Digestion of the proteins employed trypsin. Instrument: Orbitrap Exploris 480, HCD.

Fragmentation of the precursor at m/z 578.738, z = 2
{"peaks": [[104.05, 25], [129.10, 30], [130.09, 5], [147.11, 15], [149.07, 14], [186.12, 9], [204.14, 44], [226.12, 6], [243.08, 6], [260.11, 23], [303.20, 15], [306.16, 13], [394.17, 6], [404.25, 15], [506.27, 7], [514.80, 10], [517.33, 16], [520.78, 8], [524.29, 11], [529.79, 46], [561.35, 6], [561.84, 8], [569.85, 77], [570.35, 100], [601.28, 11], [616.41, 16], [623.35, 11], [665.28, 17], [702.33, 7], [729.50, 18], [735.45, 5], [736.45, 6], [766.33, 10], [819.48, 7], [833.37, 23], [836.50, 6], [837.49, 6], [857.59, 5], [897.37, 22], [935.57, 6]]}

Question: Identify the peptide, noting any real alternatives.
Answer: MQMTPM(ox)DMR
Match probability: 0.95

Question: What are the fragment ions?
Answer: 104.05 imm. M, 243.08 b2-NH3, 260.11 b2, 306.16 y2, 601.28 y5-CH4SO, 665.28 y5, 702.33 y6-CH4SO, 766.33 y6, 833.37 y7-CH4SO, 897.37 y7
Another precursor seems to contribute: QGNKLVLTVGK (2+), giving 147.11 y1, 204.14 y2, 303.20 y3, 404.25 y4, 517.33 y5, 616.41 y6, 857.59 y8